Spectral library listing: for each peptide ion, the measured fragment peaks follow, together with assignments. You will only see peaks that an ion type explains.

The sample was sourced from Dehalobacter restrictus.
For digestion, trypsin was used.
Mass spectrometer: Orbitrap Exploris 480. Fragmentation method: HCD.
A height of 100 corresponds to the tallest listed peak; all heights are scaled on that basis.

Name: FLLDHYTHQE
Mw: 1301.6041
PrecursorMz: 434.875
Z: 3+
mass_to_charge: [110.071, 120.081, 136.076, 221.103, 233.165, 239.114, 249.098, 253.093, 258.109, 259.093, 276.119, 366.177, 399.164, 407.678, 413.177, 456.679, 465.191, 513.221, 514.224, 521.731, 578.273, 660.261, 677.289, 814.351, 929.379]
abundance: [100, 97, 4, 2, 18, 9, 5, 4, 9, 6, 5, 5, 6, 5, 5, 3, 5, 3, 4, 6, 4, 3, 5, 3, 3]
annotation: ["immonium H", "immonium F", "immonium Y", "int(TH-H2O)", "a2", "int(TH)", "y4-NH3^2", "int(DH)", "y2-H2O", "y2-NH3", "y2", "int(LDH)", "y6-NH3^2", "y6^2", "y3", "y7-NH3^2", "y7^2", "y8-NH3^2", "y4", "y8^2", "b9^2", "y5-NH3", "y5", "y6", "y7"]
Certainty: almost certain, 99%

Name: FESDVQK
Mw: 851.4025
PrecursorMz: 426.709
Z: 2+
mass_to_charge: [120.081, 129.102, 130.086, 147.113, 203.067, 228.134, 249.124, 257.161, 258.145, 275.172, 277.119, 302.135, 332.108, 374.240, 430.191, 431.176, 489.266, 576.298, 687.329, 705.341]
abundance: [100, 13, 8, 10, 3, 5, 31, 7, 11, 10, 9, 6, 3, 11, 2, 2, 3, 30, 6, 15]
annotation: ["immonium F", "y1-H2O", "y1-NH3", "y1", "int(SD)", "int(VQ)", "a2", "y2-H2O", "y2-NH3", "y2", "b2", "int(SDV)", "int(ESD)", "y3", "int(SDVQ)", "int(ESDV)", "y4", "y5", "y6-H2O", "y6"]
Certainty: almost certain, 99%

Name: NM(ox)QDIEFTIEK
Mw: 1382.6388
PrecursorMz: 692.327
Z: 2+
mass_to_charge: [120.081, 129.102, 130.086, 147.113, 198.087, 215.139, 243.134, 244.093, 245.060, 258.145, 262.086, 276.156, 326.146, 358.160, 389.240, 488.145, 490.288, 491.249, 505.171, 637.356, 748.386, 766.398, 879.480, 976.500, 994.509, 1104.558, 1105.543, 1122.568]
abundance: [31, 57, 34, 70, 40, 12, 14, 11, 30, 56, 100, 62, 14, 10, 40, 15, 65, 11, 23, 71, 22, 96, 59, 10, 96, 16, 53, 59]
annotation: ["immonium F", "y1-H2O", "y1-NH3", "y1", "b2-CH4SO", "int(TI)", "int(IE)", "int(QD)", "b2-NH3", "y2-H2O", "b2", "y2", "b3-CH4SO", "int(DIE)", "y3", "b4-NH3", "y4", "int(IEFT)", "b4", "y5", "y6-H2O", "y6", "y7", "y8-H2O", "y8", "y9-H2O", "y9-NH3", "y9"]
Certainty: almost certain, 99%

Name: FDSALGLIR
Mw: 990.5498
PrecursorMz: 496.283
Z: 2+
mass_to_charge: [120.081, 175.119, 235.107, 263.103, 332.124, 458.309, 571.393, 642.430, 712.437, 729.462, 817.442, 844.489]
abundance: [100, 18, 12, 13, 5, 22, 18, 10, 7, 40, 11, 18]
annotation: ["immonium F", "y1", "a2", "b2", "b3-H2O", "y4", "y5", "y6", "y7-NH3", "y7", "b8", "y8"]
Certainty: almost certain, 99%

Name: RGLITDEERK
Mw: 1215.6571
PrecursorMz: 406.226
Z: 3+
mass_to_charge: [112.087, 129.102, 130.086, 147.112, 214.130, 272.148, 299.219, 327.214, 338.666, 389.192, 412.303, 415.195, 432.260, 440.298, 523.335, 543.289, 561.299, 656.373, 676.326, 759.365, 777.372]
abundance: [19, 27, 22, 23, 11, 31, 40, 100, 11, 12, 57, 9, 24, 72, 13, 10, 47, 17, 60, 11, 35]
annotation: ["immonium R-NH3", "y1-H2O", "y1-NH3", "y1", "b2", "y4-H2O^2", "a3", "b3", "y5^2", "y6^2", "a4", "int(EER)", "y3", "b4", "b5-H2O", "y4-H2O", "y4", "b6", "y5", "y6-H2O", "y6"]
Certainty: almost certain, 99%

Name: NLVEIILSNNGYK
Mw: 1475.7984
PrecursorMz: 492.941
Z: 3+
mass_to_charge: [129.102, 130.086, 136.076, 147.113, 173.128, 183.113, 199.181, 200.140, 201.124, 227.176, 228.135, 229.119, 299.208, 310.177, 327.203, 342.202, 367.198, 428.250, 456.245, 481.241, 541.334, 569.329, 595.284, 665.290, 682.315, 777.392, 778.377, 795.399, 908.483]
abundance: [23, 14, 22, 22, 9, 10, 16, 50, 24, 7, 45, 32, 7, 11, 38, 17, 16, 7, 67, 17, 9, 28, 21, 11, 100, 7, 7, 66, 9]
annotation: ["y1-H2O", "y1-NH3", "immonium Y", "y1", "int(LS-CO)", "int(LS-H2O)", "int(II-CO)", "a2", "int(LS)", "int(II)", "b2", "int(VE)", "a3", "y2", "b3", "int(LVE)", "y3", "a4", "b4", "y4", "a5", "b5", "y5", "y6-NH3", "y6", "y7-H2O", "y7-NH3", "y7", "y8"]
Certainty: almost certain, 99%